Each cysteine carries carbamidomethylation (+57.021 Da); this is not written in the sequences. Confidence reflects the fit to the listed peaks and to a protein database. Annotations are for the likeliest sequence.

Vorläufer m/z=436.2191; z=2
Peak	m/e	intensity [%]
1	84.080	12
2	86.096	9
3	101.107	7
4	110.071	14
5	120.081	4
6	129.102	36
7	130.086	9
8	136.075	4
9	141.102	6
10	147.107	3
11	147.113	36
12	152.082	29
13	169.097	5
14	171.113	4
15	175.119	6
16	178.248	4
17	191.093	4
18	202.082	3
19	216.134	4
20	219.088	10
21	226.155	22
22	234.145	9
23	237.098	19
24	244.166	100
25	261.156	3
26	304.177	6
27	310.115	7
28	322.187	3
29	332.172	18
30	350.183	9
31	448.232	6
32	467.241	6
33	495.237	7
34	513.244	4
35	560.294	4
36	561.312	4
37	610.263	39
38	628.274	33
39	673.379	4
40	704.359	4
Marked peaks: y2 = 244.166 | b5-H2O = 610.263 | y1 = 147.113 | y1-H2O = 129.102 | b5 = 628.274 | a1 = 152.082 | y2-H2O = 226.155 | b2 = 237.098 | b3-H2O = 332.172 | immonium H = 110.071 | immonium K-NH3 = 84.080 | b2-H2O = 219.088 | y1-NH3 = 130.086 | b3 = 350.183 | immonium L/I = 86.096 | b4-H2O = 495.237 | immonium K = 101.107 | b4 = 513.244 | internal GL = 171.113 | immonium Y = 136.075 | a3 = 322.187
Candidates:
1. (+42.01)-HGLYDPK: 0.85
Modifications: acetylation on the N-terminus | Molecular formula: C40H58N10O12 | Error: +0.1 ppm | Explained intensity: 82% | Backbone bonds with an ion: 5 of 6 | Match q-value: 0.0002 | Measured neutral mass: 870.424 Da | Stretches of unproven order: H1-G2

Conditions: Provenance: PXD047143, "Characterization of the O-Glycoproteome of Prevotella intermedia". The sample is from Prevotella intermedia ATCC 25611 = DSM 20706. Recorded for this sample: strain: ATCC 25611. Enzymatic digestion was performed using trypsin. Acquisition instrument: Orbitrap Fusion Lumos.